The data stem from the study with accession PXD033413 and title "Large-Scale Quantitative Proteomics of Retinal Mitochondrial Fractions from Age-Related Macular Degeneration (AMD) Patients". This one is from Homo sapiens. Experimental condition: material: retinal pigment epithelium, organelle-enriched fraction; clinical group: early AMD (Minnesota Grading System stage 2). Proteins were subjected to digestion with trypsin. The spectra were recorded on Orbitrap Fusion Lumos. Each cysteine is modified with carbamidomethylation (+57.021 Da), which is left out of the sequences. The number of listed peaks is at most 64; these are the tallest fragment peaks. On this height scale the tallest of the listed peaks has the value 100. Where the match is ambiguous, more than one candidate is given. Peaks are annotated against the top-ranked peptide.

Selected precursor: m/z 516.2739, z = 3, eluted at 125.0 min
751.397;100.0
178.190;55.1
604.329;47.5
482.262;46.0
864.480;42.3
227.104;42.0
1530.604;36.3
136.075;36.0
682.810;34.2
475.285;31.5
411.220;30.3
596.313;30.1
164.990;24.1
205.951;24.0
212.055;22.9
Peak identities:
475.285: y4
604.329: y5 +E
751.397: y6 +F
864.480: y7 +L
482.262: int(PELAA)
Possible identities:
1. SNPELAALFESIQK, possible, 45%
2. SNPELAAIFESIQK, possible, 45%